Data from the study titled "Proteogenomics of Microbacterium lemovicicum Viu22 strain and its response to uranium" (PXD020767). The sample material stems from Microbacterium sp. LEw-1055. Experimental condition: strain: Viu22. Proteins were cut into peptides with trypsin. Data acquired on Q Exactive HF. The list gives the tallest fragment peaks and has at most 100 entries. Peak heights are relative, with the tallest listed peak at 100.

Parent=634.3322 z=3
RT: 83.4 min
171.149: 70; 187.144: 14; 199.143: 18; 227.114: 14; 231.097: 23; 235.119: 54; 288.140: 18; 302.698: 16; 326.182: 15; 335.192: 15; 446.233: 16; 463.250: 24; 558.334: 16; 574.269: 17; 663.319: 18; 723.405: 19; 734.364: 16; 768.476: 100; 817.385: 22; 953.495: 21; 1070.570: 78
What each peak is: 335.19 is y3, 463.25 is y4, 723.41 is y6, 953.50 is y8, 235.12 is b2, 663.32 is b8, 734.36 is b9, 288.14 is b3-H2O, 574.27 is b7-H2O, 817.39 is b10-H2O, 231.10 is internal-TE
Potential peptides:
  HPAGGATAATLTEFLQSTK, probability 0.90
Formula: C83H133N23O28 | Calculated monoisotopic mass: 1899.9690 Da | Bonds covered: 7 of 18 | Residues whose order the peaks leave open: H1-P2, A3-A8, T10-L11, T12-E13, F14-L15, S17-K19